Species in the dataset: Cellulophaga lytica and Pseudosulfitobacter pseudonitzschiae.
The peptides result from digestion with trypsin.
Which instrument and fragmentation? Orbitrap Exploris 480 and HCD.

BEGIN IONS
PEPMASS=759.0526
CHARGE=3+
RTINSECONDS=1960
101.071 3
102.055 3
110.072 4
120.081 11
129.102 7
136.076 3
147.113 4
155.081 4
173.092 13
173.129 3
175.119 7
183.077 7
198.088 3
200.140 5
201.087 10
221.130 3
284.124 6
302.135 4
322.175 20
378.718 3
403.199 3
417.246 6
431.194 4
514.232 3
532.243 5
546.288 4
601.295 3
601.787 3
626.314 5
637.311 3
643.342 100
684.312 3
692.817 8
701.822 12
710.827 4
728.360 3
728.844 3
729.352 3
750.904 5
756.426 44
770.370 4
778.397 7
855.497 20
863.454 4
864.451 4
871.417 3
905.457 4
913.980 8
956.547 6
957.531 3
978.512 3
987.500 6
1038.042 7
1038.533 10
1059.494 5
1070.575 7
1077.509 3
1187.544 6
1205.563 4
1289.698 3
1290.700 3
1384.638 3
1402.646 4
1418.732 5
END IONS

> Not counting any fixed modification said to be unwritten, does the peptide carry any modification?
No, there is none to report.

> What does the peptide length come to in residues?
A total of 20 residues.

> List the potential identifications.
EATFTGIHGYQNTVIPELER [99%]

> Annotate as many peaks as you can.
immonium Q at 101.07 | a_1+ at 102.06 | immonium H at 110.07 | immonium F at 120.08 | immonium Y at 136.08 | a_2+ at 173.09 | y_1+ at 175.12 | b_2-H2O+ at 183.08 | b_2+ at 201.09 | b_3-H2O+ at 284.12 | b_3+ at 302.14 | y_5++ at 322.18 | y_6++ at 378.72 | y_3+ at 417.25 | b_4-H2O+ at 431.19 | b_5-H2O+ at 532.24 | y_4+ at 546.29 | y_5-NH3+ at 626.31 | y_5+ at 643.34 | b_13-H2O++ at 701.82 | b_13++ at 710.83 | y_6+ at 756.43 | y_13++ at 778.40 | y_7+ at 855.50 | y_15++ at 863.45 | y_16-NH3++ at 905.46 | y_16++ at 913.98 | y_8+ at 956.55 | y_17-H2O++ at 978.51 | y_17++ at 987.50 | y_18++ at 1038.04 | b_10-H2O+ at 1059.49 | y_9+ at 1070.58 | b_10+ at 1077.51 | b_11-H2O+ at 1187.54 | b_11+ at 1205.56 | b_13-H2O+ at 1402.65 | y_12+ at 1418.73

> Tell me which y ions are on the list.
y1, y3, y4, y5, y6, y7, y8, y9, y12, y13, y15, y16, y17 and y18.

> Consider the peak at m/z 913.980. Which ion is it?
Ion: y_16++. m/z: 913.980. Corresponds to the last 16 residues (TGIHGYQNTVIPELER), charge 2+.